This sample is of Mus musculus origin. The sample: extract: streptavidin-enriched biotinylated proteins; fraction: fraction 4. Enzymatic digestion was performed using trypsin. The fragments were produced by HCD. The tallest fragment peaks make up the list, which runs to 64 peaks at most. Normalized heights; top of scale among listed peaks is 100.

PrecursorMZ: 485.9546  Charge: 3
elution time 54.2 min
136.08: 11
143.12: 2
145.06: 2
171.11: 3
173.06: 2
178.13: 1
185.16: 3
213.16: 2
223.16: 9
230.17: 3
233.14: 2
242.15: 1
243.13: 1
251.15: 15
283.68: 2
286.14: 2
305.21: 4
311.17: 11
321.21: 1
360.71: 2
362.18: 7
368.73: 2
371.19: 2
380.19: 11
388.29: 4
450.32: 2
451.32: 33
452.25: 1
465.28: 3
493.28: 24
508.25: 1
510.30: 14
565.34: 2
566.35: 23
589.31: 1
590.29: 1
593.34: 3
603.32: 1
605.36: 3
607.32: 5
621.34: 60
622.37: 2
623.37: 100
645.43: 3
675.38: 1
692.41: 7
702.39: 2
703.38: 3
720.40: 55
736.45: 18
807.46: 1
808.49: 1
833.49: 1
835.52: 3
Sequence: HIEIQVLGDK(+304.21)
Assignment confidence: 99%
PTMs: a TMTpro tag on K10; Formula: C59[13C]7H111N15[15N]2O19; Theoretical neutral mass: 1454.8418 Da; Error: +0.1 ppm; Precursor neutral mass: 1454.842 Da
Assignments:
136.08: 11 unassigned
143.12: 2 int LG-CO
145.06: 2 int GD-CO
171.11: 3 int LG
173.06: 2 int GD
178.13: 1 unassigned
185.16: 3 int VL-CO
213.16: 2 int VL
223.16: 9 a2
230.17: 3 unassigned
233.14: 2 unassigned
242.15: 1 int IQ
243.13: 1 int IE
251.15: 15 b2
283.68: 2 y2 2+
286.14: 2 int LGD
305.21: 4 whole tag
311.17: 11 b5 2+
321.21: 1 unassigned
360.71: 2 b6 2+
362.18: 7 b3-H2O
368.73: 2 y4 2+
371.19: 2 int EIQ
380.19: 11 b3
388.29: 4 unassigned
450.32: 2 unassigned
451.32: 33 y1
452.25: 1 unassigned
465.28: 3 a4
493.28: 24 b4
508.25: 1 unassigned
510.30: 14 unassigned
565.34: 2 unassigned
566.35: 23 y2
589.31: 1 unassigned
590.29: 1 unassigned
593.34: 3 a5
603.32: 1 b5-H2O
605.36: 3 y3-H2O
607.32: 5 unassigned
621.34: 60 b5
622.37: 2 unassigned
623.37: 100 y3
645.43: 3 unassigned
675.38: 1 unassigned
692.41: 7 a6
702.39: 2 b6-H2O
703.38: 3 b6-NH3
720.40: 55 b6
736.45: 18 y4
807.46: 1 unassigned
808.49: 1 unassigned
833.49: 1 b7
835.52: 3 y5